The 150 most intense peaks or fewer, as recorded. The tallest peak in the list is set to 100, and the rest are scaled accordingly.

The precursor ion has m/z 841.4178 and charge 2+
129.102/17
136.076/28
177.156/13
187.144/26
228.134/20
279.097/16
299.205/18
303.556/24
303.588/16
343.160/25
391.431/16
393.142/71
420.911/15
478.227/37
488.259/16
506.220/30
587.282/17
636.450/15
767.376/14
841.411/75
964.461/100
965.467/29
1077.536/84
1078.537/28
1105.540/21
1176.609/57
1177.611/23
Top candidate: YDNIVIGAGFSGHGFK - high, 90%
PTMs: none
Elemental formula: C78H112N20O22
Monoisotopic mass: 1680.8260 Da
Error: -2.9 ppm
Cleavages seen: 6 of 15
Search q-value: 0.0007
From protein: Peroxisomal sarcosine oxidase (PIPOX, Q29RU9)
Neutral mass: 1680.821 Da
Residues whose order the peaks leave open: Y1-D2, G7-G12, H13-K16
Fragment ions: y4 488.259 | y10 964.461 | y11 1077.536 | y12 1176.609 | b2 279.097 | b3 393.142 | b4 506.220 | y1-H2O 129.102 | b5-H2O 587.282 | a4 478.227 | precursor²⁺ 841.411 | internal NI 228.134 | internal DNI 343.160 | Y immonium 136.076 | y10 M+1 965.467 | y11 M+1 1078.537 | y12 M+1 1177.611

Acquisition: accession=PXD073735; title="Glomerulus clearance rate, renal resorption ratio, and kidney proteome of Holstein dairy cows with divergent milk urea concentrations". The sample was taken from Bos taurus. Experimental condition: strain: German Holstein; material: kidney cortex and medulla; medium: total mixed ration, 15% crude protein. Proteins were digested with trypsin. Analysis was carried out on Q Exactive HF.